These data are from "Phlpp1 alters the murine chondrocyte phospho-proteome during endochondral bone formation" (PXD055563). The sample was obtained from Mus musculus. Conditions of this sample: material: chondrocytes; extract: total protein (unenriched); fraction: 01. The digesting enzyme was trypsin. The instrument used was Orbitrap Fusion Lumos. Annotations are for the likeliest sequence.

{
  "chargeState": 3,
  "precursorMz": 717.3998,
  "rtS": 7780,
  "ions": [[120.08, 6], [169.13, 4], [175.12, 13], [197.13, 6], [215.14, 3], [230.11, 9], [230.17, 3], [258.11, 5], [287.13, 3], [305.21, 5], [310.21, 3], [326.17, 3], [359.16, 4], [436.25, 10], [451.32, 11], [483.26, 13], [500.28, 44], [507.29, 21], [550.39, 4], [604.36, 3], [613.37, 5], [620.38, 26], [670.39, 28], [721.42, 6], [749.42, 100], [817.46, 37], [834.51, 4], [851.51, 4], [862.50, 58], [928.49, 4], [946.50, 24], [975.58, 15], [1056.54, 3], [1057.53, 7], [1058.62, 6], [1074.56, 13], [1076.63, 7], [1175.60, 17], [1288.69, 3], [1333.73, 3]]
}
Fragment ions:
175.12,y1
500.28,y4
613.37,y5
670.39,y6
817.46,y7
946.50,y8
1074.56,y9
1175.60,y10
1288.69,y11
436.25,b1
507.29,b2
620.38,b3
749.42,b4
862.50,b5
975.58,b6
1076.63,b7
1333.73,b9
287.13,y2-NH3
483.26,y4-NH3
928.49,y8-H2O
1056.54,y9-H2O
1057.53,y9-NH3
1058.62,b7-H2O
721.42,a4
834.51,a5
169.13,internal-PV-CO
197.13,internal-PV
215.14,internal-LT
230.11,internal-TQ
258.11,internal-QE
310.21,internal-IPV
326.17,internal-PVE
359.16,internal-TQE
120.08,F immonium
305.21,cleaved tag
Top candidate: (+304.21)-MALELLTQEFGIPVER
Conf.: 0.99
Modified residues: a TMTpro tag on the N-terminus
Monoisotopic mass: 2149.1778 Da
Error: -0.1 ppm
Bonds covered: 13 of 15
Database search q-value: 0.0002
Stretches of unproven order: P13-E15